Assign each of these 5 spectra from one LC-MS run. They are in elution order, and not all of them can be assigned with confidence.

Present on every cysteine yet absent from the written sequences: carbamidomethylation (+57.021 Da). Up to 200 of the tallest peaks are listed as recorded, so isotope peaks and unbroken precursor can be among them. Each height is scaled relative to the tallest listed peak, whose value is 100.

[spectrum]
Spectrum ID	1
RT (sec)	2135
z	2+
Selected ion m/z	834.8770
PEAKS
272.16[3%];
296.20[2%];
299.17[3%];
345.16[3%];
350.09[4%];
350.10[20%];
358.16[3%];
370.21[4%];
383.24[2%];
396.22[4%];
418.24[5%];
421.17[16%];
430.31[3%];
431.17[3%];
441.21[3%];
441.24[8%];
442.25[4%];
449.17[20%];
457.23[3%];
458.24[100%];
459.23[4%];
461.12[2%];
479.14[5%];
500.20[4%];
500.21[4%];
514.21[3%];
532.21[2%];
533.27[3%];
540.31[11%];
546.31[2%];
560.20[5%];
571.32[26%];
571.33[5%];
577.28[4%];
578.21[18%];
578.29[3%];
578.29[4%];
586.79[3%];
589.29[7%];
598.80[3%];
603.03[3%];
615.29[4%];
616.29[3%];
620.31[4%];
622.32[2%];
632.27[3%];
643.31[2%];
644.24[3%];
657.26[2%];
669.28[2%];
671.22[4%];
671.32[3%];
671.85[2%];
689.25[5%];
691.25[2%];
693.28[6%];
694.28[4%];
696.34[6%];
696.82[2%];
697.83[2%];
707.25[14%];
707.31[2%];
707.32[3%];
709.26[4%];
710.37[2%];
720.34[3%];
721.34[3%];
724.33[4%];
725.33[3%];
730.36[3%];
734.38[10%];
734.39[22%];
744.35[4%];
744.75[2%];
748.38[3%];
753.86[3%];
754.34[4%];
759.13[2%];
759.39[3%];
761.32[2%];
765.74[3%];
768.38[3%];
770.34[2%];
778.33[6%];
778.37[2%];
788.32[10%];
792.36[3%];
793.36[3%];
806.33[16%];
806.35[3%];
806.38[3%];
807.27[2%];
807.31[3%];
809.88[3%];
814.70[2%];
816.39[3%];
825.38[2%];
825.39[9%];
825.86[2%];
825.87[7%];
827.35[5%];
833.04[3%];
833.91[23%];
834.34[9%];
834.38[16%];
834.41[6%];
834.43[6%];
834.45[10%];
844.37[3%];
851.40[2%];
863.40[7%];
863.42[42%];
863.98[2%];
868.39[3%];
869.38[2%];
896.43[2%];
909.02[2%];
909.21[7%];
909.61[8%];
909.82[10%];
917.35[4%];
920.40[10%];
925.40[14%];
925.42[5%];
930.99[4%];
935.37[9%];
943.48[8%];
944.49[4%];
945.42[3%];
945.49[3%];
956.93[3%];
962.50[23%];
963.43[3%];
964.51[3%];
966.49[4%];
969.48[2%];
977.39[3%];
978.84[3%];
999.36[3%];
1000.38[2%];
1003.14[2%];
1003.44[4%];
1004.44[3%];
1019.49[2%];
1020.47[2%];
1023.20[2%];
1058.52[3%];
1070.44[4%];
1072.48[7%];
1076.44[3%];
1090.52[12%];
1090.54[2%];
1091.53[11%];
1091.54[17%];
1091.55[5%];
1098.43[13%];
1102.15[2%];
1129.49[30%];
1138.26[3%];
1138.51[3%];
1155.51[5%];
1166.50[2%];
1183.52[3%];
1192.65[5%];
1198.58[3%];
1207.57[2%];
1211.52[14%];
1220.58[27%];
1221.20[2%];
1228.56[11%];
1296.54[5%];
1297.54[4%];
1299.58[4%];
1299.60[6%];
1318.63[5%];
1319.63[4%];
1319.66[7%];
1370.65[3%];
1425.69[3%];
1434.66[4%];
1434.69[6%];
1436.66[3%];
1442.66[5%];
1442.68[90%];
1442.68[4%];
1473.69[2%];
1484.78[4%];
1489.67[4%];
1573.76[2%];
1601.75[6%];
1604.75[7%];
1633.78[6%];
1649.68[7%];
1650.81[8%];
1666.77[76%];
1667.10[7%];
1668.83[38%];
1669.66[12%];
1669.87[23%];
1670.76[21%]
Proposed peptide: SM(ox)DVEEVEYLPEGR
Match confidence: high
Interpreted peaks: 350.10 b_3, 358.16 int. VEE, 421.17 a_4, 431.17 b_4-H2O, 441.21 y_4-NH3, 449.17 b_4, 457.23 int. VEEV, 458.24 y_4, 514.21 b_5-CH4SO, 560.20 b_5-H2O, 571.32 y_5, 578.21 b_5, 689.25 b_6-H2O, 707.25 b_6, 734.39 y_6, 778.33 a_7, 788.32 b_7-H2O, 806.33 b_7, 825.87 prec-H2O(2+), 863.42 y_7, 917.35 b_8-H2O, 935.37 b_8, 962.50 y_8, 1070.44 a_9, 1091.54 y_9, 1098.43 b_9, 1183.52 a_10, 1211.52 b_10, 1220.58 y_10, 1319.66 y_11, 1434.69 y_12

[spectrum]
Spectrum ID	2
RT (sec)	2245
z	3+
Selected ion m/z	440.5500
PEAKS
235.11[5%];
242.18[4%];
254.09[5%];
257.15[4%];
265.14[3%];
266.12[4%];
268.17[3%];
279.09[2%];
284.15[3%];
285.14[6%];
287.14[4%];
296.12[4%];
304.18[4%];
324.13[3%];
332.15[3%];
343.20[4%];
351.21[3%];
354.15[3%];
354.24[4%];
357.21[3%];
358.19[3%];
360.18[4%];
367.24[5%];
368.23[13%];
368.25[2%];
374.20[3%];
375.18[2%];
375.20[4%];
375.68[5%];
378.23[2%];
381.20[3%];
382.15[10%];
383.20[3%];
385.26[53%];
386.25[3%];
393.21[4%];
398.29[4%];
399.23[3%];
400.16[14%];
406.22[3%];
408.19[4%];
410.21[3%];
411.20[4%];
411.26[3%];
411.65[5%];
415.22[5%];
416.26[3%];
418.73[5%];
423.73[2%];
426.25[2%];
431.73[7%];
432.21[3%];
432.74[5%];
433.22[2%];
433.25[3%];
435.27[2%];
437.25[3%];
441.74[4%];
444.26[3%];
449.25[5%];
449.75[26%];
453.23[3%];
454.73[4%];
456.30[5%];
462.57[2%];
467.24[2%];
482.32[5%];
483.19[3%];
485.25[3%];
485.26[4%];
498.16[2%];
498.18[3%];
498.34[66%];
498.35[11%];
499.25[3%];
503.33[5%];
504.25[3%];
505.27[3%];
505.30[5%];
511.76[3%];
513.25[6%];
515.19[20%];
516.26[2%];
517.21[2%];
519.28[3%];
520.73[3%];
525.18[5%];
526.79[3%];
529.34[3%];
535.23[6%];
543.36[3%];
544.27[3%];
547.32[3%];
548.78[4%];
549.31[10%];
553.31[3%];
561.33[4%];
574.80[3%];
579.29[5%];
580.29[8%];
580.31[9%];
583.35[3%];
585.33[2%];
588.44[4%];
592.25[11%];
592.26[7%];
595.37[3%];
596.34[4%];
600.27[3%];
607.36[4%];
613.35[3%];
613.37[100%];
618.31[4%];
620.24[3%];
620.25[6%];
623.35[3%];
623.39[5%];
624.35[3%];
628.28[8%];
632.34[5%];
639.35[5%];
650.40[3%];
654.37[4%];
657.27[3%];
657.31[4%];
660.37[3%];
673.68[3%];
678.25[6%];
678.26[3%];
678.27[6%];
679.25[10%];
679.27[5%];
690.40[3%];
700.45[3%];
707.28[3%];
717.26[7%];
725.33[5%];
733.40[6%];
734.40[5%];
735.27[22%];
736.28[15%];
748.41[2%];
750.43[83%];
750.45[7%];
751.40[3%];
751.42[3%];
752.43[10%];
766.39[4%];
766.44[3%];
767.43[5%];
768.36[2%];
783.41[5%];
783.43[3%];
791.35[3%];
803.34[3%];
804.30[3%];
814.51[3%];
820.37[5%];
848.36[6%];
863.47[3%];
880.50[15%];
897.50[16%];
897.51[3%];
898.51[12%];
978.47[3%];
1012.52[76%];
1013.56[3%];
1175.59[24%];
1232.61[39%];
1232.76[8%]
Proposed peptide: SGYDFHDIPLR
Match confidence: high
Interpreted peaks: 367.24 y_3-H2O, 368.23 y_3-NH3, 368.25 y_3-H2O M+1, 385.26 y_3, 400.16 int. DFH, 411.65 b_7(2+), 449.25 y_7(2+), 483.19 int. GYDF, 498.34 y_4, 513.25 int. FHDI, 515.19 int. DFHD, 579.29 y_9-H2O(2+), 595.37 y_5-H2O, 596.34 y_5-NH3, 613.37 y_5, 707.28 b_6, 733.40 y_6-NH3, 734.40 y_6-NH3 M+1, 750.43 y_6, 804.30 b_7-H2O, 897.50 y_7, 1012.52 y_8, 1175.59 y_9, 1232.61 y_10

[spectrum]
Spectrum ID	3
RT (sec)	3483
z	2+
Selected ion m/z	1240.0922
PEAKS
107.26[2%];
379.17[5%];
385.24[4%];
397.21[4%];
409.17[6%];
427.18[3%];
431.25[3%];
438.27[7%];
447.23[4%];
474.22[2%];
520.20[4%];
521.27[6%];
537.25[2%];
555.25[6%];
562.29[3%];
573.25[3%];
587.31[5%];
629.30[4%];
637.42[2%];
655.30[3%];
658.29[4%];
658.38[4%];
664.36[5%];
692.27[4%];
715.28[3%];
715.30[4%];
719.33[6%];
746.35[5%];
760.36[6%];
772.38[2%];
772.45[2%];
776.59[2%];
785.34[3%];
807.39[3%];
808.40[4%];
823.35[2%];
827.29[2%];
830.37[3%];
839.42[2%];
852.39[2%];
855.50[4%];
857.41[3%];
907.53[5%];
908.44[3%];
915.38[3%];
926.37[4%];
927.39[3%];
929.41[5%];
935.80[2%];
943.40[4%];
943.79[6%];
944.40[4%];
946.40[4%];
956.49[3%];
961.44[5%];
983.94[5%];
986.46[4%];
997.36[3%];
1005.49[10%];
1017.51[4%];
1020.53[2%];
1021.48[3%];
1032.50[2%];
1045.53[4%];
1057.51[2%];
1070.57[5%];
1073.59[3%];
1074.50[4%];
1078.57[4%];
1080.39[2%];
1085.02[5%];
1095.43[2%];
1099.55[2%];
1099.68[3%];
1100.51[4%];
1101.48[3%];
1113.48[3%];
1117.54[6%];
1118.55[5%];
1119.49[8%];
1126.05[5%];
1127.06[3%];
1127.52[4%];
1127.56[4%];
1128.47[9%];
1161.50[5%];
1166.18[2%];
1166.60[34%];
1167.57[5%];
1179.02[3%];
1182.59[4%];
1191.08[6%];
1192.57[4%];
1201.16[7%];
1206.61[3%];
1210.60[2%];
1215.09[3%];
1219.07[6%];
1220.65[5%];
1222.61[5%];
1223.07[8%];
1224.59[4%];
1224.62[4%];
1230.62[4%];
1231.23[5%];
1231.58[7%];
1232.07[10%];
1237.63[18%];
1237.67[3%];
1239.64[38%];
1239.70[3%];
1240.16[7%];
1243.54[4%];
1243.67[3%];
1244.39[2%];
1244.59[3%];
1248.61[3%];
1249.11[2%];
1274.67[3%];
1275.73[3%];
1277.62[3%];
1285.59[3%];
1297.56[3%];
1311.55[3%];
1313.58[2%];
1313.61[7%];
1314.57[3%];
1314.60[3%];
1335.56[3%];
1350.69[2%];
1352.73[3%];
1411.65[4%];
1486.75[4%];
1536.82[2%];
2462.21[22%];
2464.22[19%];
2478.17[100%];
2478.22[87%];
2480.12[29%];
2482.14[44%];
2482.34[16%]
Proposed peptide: NNPTQCEVWIAPPSLYLM(ox)MAK
Match confidence: low
Could also be: NNPTQCEVWIAPPSLYLMM(ox)AK - very low
Interpreted peaks, taking the likeliest candidate: 537.25 b_5-H2O, 555.25 b_5, 715.28 b_6, 772.38 y_6, 827.29 b_7-NH3, 926.37 b_8-NH3, 943.40 b_8, 944.40 b_8 M+1, 1117.54 y_19-NH3(2+), 1126.05 y_19(2+), 1166.60 y_10, 1231.58 prec-NH3(2+), 1237.63 y_11, 1285.59 a_11, 1313.61 b_11, 1314.60 b_11 M+1, 1350.69 y_12, 1536.82 y_13

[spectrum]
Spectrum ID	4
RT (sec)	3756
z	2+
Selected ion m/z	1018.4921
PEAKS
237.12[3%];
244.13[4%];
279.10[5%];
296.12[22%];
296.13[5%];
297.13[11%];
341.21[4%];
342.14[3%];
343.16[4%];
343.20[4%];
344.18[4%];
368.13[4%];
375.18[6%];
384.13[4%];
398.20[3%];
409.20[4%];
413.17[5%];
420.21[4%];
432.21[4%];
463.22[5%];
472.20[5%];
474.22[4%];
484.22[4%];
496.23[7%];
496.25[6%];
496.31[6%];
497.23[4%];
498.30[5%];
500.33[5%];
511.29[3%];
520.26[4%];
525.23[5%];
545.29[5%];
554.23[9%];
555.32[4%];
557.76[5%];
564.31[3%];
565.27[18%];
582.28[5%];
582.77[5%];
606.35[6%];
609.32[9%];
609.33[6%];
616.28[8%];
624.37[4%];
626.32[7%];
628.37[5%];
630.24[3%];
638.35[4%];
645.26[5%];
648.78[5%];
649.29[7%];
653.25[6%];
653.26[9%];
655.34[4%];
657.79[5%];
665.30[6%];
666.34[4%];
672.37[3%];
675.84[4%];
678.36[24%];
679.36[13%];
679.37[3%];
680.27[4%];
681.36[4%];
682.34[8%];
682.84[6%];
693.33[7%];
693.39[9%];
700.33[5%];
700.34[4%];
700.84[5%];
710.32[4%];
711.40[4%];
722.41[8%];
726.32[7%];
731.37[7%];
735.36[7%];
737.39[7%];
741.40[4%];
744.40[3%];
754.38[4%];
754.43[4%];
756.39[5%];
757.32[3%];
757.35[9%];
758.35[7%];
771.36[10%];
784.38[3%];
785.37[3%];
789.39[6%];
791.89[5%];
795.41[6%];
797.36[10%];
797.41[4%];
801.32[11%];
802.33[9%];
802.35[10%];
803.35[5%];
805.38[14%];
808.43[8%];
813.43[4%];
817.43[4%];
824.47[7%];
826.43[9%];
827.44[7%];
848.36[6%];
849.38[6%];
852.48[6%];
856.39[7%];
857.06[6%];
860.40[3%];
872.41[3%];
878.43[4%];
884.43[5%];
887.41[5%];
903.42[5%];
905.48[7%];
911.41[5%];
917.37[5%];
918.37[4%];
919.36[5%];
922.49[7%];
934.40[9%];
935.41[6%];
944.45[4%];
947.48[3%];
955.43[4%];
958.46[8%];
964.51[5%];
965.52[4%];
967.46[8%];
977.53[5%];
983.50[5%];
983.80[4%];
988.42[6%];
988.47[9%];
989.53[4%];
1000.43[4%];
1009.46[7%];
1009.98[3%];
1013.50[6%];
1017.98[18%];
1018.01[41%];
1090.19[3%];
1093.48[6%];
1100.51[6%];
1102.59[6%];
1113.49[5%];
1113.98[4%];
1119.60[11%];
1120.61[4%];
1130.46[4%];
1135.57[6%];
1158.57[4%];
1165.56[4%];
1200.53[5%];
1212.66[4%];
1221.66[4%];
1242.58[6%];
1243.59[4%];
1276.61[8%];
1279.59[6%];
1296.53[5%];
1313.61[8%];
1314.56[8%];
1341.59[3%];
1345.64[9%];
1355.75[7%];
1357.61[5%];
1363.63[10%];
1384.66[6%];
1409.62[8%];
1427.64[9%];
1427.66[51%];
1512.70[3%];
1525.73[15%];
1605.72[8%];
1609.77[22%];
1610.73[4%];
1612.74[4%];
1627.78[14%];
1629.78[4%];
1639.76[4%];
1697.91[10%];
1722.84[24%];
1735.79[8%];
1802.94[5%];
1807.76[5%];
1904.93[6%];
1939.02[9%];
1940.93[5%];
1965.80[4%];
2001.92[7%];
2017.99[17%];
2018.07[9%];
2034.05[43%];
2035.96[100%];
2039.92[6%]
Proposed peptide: TYPYNYDPVSNILSIYN
Match confidence: high
Interpreted peaks: 237.12 a_2, 279.10 y_2-NH3, 296.13 y_2, 409.20 y_3, 496.23 y_4, 497.23 y_4 M+1, 525.23 b_4, 609.32 y_5, 722.41 y_6, 802.35 b_6, 905.48 y_8-H2O, 917.37 b_7, 918.37 b_7 M+1, 1009.98 prec-NH3(2+), 1102.59 y_10-NH3, 1113.49 b_9, 1119.60 y_10, 1120.61 y_10 M+1, 1200.53 b_10, 1296.53 b_11-H2O, 1314.56 b_11, 1409.62 b_12-H2O, 1427.64 b_12, 1609.77 b_14-H2O, 1610.73 b_14-NH3, 1627.78 b_14, 1722.84 b_15-H2O, 2035.96 prec

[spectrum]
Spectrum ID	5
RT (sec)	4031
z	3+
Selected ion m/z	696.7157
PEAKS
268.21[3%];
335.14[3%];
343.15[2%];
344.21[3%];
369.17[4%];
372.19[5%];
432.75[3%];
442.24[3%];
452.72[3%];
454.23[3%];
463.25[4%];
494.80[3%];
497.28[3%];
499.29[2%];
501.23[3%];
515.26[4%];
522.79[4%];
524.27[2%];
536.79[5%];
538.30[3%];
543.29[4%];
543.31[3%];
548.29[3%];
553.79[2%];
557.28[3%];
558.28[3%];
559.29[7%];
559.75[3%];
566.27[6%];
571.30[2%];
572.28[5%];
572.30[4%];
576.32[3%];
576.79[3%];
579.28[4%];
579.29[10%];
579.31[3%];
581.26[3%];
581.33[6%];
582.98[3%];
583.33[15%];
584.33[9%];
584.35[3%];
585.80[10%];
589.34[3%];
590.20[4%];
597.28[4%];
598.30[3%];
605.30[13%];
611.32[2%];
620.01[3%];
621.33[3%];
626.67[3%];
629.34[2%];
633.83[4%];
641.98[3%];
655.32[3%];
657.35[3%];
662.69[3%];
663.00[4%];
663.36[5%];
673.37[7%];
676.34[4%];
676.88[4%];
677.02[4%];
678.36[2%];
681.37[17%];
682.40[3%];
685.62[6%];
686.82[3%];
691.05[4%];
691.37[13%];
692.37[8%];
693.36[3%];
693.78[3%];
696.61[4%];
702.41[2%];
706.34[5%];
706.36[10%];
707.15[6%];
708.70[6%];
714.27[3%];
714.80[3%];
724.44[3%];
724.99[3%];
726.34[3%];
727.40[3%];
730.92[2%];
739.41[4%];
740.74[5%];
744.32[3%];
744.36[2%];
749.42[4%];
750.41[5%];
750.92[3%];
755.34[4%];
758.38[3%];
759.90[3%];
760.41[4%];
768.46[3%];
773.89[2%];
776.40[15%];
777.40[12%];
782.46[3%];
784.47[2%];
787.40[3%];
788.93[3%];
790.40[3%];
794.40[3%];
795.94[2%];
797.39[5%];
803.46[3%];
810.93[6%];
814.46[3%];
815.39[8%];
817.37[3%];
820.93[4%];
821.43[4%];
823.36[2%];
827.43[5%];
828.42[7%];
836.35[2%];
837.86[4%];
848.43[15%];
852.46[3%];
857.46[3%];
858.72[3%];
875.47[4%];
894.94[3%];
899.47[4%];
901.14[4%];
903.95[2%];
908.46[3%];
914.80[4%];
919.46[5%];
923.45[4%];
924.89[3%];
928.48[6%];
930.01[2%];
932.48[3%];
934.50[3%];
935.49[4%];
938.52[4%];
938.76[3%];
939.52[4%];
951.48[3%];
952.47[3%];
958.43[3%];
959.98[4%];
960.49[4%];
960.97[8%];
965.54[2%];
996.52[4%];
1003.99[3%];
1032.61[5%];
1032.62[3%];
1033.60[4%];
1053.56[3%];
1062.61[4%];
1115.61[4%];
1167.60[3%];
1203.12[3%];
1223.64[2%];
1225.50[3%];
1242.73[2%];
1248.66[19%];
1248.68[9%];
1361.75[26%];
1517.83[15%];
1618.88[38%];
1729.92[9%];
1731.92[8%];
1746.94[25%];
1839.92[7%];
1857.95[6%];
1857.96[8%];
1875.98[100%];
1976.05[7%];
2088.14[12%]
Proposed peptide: LVEQTGVIGEKIEIGAFER
Match confidence: fairly high
Interpreted peaks: 571.30 b_5, 579.29 y_5, 582.98 y_16(3+), 681.37 y_12(2+), 691.05 prec-NH3(3+), 727.40 b_7, 730.92 y_13(2+), 750.41 y_14-H2O(2+), 934.50 y_8, 1062.61 y_9, 1248.66 y_11, 1361.75 y_12, 1517.83 y_14, 1618.88 y_15, 1729.92 y_16-NH3, 1746.94 y_16, 1857.96 y_17-H2O, 1875.98 y_17, 2088.14 prec

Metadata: Organism: Chryseobacterium nematophagum. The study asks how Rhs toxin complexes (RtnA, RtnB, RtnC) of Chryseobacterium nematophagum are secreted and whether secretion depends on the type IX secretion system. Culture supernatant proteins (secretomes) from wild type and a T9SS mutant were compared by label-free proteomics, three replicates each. Overnight culture supernatants were filtered and proteins precipitated with TCA, then digested with trypsin by FASP. Peptides were run by nanoLC on a C18 Aurora column coupled to a timsTOF HT in DDA-PASEF mode. The sample: material: culture supernatant (secreted proteins); time: overnight culture; extract: TCA precipitation. Peptides were generated by digestion with trypsin. The data come from timsTOF HT.